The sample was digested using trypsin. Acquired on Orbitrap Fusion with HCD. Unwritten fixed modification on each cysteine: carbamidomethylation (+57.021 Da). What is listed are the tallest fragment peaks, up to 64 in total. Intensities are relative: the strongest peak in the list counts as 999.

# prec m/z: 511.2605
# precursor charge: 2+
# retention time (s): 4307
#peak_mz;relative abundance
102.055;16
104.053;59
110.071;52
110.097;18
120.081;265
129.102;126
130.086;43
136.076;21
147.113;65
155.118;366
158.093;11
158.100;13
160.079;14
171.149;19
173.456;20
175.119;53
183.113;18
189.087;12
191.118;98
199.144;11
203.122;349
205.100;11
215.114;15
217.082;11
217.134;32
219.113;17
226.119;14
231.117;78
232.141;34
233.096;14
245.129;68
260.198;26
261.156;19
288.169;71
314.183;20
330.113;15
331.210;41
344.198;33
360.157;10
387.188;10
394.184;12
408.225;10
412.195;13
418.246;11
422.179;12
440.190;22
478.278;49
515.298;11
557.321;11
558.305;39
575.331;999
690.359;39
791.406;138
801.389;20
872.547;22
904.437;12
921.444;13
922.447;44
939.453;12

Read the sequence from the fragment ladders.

The precursor m/z of 511.2605 at charge 2+ translates to a neutral mass of 1020.506 Da.

y ladder as read from the C-terminus, with water plus a proton (19.018) as the base:
y1 175.119: +156.101 = R
y2 232.141: +57.022 = G
y3 331.210: +99.069 = V
y4 478.278: +147.068 = F
y5 575.331: +97.053 = P
y6 690.359: +115.028 = D
y7 791.406: +101.047 = T
y8 922.447: +131.041 = M
MH+ exceeds the last y ion by 99.07, corresponding to V

Matched to VMTDPFVGR, 1020.506 Da calc.

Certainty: almost certain, 99%
Fragment ions: 175.119 -> y1 +R | 232.141 -> y2 +G | 331.210 -> y3 +V | 478.278 -> y4 +F | 575.331 -> y5 +P | 288.169 -> y5++ | 690.359 -> y6 +D | 791.406 -> y7 +T | 922.447 -> y8 +M | 231.117 -> b2 +VM | 158.093 -> y1-NH3 | 215.114 -> y2-NH3 | 314.183 -> y3-NH3 | 558.305 -> y5-NH3 | 904.437 -> y8-H2O | 203.122 -> a2 | 189.087 -> internal TD-CO | 205.100 -> internal MT-CO | 217.082 -> internal TD | 217.134 -> internal PF-CO | 233.096 -> internal MT | 245.129 -> internal PF | 344.198 -> internal PFV | 360.157 -> internal DPF | 104.053 -> imm M | 120.081 -> imm F